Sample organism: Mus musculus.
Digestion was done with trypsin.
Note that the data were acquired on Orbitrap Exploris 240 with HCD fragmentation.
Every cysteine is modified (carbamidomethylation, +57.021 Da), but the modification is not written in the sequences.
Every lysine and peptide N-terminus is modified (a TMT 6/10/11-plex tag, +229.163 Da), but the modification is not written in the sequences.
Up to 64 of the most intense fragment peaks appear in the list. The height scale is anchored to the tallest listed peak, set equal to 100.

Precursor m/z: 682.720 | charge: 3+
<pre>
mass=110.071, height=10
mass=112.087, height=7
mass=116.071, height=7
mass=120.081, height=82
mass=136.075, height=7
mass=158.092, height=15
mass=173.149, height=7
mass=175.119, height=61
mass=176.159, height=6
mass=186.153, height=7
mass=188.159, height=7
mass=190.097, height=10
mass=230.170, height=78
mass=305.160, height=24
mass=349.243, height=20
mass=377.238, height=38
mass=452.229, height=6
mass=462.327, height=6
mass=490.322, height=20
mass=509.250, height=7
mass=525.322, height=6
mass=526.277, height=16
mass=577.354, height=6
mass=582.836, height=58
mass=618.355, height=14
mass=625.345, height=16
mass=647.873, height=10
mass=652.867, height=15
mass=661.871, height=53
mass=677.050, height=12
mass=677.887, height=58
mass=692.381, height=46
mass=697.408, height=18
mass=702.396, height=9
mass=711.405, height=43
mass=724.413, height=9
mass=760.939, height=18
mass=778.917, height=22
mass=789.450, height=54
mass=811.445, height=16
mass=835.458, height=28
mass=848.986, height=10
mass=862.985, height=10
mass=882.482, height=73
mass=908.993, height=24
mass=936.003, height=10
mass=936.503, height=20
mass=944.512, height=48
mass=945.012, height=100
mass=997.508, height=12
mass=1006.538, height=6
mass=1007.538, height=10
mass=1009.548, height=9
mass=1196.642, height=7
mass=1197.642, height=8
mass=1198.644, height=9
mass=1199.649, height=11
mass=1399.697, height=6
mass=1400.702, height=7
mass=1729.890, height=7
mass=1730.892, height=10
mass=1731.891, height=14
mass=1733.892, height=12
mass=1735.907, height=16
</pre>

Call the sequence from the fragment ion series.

The 3+ precursor ion, m/z 682.720, has neutral mass 2045.138 Da.

Stepping through the y ions from the C-terminus, beginning from water plus a proton (19.018):
y1 175.119: +156.101 = R
y 526.277: +351.158 = a gap that this step does not resolve
y 625.345: +99.068 = V
y 724.413: +99.068 = V
y 811.445: +87.032 = S
y 882.482: +71.037 = A
y 997.508: +115.026 = D
Spacing between the final y ion and MH+: 1048.64 = a gap that this step does not resolve

The b series goes from the N-terminus, and its starting value is a proton (1.007):
b1 377.238: +376.231 = F with the terminal +229.16
b2 490.322: +113.084 = L/I
b3 577.354: +87.032 = S
b4 692.381: +115.027 = D

The complement of y 997.508 lies 357.26 from b 692.381: K(+229.16)

The steps fix FLSDKDASVV[351.158 Da]R, where a mass stands for residues that they leave open. Leu and Ile weigh the same, so both are written L.

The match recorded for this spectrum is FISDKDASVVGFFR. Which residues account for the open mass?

GFF accounts for the 351.158 gap (calc. 351.158).
The whole peptide comes to 2045.135 Da, against 2045.138 measured.

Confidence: 99%
Peaks accounted for:
- imm. F, 120.081
- intact tag, 230.170
- y8, 882.482
- y1, 175.119
- y10²⁺, 677.887
- b6²⁺, 582.836
- b11²⁺, 789.450
- b8²⁺, 661.871
- b4, 692.381
- b9²⁺, 711.405
- b1, 377.238
- y13²⁺, 835.458
- y2-NH3, 305.160
- y12²⁺, 778.917
- b2, 490.322
- a1, 349.243
- b10²⁺, 760.939
- y4, 526.277
- y7, 811.445
- y5, 625.345
- b8-H2O²⁺, 652.867
- y1-NH3, 158.092
- b7²⁺, 618.355
- y9, 997.508
- precursor-NH3³⁺, 677.050
- b12²⁺, 862.985
- y6, 724.413
- b9-H2O²⁺, 702.396
- y4-NH3, 509.250
- imm. R-NH3, 112.087
- a2, 462.327
- y3-NH3, 452.229
- b5²⁺, 525.322
- b3, 577.354